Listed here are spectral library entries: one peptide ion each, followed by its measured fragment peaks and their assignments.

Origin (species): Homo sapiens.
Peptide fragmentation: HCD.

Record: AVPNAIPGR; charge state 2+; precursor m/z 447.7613
793.271 : 0.02
724.410 : 0.57 y7
707.385 : 0.02 y7-NH3
638.330 : 0.03
637.342 : 0.02
627.358 : 0.83 y6
619.370 : 0.02
610.331 : 0.07 y6-NH3
593.310 : 0.02
592.320 : 0.03
513.315 : 0.69 y5
466.226 : 0.01
442.277 : 0.24 y4
431.088 : 0.04
396.224 : 0.11 int. PNAI
379.199 : 0.05
368.229 : 0.08
362.709 : 1.00 y7²⁺
361.027 : 0.62
359.029 : 0.15
354.198 : 0.06 y7-NH3²⁺
353.704 : 0.03
351.203 : 0.30
344.995 : 0.04
343.018 : 0.05
342.019 : 0.01
329.193 : 0.99 y3
326.984 : 0.02
312.167 : 0.11 y3-NH3
311.182 : 0.02 y3-H2O
283.140 : 0.37 int. PNA
265.131 : 0.02
238.118 : 0.02
234.145 : 0.02
232.141 : 0.02 y2
227.041 : 0.02
225.043 : 0.03
223.064 : 0.02
215.139 : 0.02
212.103 : 0.35 int. PN
195.076 : 0.02
185.165 : 0.03
184.108 : 0.07 int. PN-CO
175.119 : 0.11 y1
173.128 : 0.02
172.108 : 0.01
171.113 : 0.08 b2
169.051 : 0.03
168.056 : 0.02
167.081 : 0.08
167.056 : 0.07
165.101 : 0.02
158.092 : 0.02 y1-NH3
149.044 : 0.04
149.023 : 0.10
147.113 : 0.02
143.118 : 0.26 a2
136.076 : 0.02
130.086 : 0.02
129.102 : 0.05
125.071 : 0.02
120.081 : 0.02
115.087 : 0.04
110.072 : 0.02
Probability: 99%